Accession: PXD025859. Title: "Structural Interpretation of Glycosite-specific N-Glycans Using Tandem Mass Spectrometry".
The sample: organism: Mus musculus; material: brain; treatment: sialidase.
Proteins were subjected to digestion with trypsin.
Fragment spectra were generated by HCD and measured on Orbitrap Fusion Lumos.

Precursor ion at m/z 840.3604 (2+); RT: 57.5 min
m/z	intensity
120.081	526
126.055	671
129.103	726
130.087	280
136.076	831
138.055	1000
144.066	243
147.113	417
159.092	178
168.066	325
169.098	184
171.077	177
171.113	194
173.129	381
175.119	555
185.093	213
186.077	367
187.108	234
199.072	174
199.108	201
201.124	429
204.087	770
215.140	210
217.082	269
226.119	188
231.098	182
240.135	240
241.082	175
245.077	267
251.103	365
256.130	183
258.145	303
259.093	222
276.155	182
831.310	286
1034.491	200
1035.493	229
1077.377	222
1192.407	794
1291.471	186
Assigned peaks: y1-18 (129.10), y1-17 (130.09), y1 (147.11), y2-18 (258.15), y2 (276.16), b7 (831.31), b9 (1077.38), b10 (1192.41), b11 (1291.47)
Leading candidate: DDRAEEDMDDVLEK (good)
Precursor error: +4.2 ppm; Explained intensity: 25%; Bond coverage: 6 of 13; Protein's organism: Mus musculus; Neutral mass: 1678.706 Da; Specificity: one end was not made by the enzyme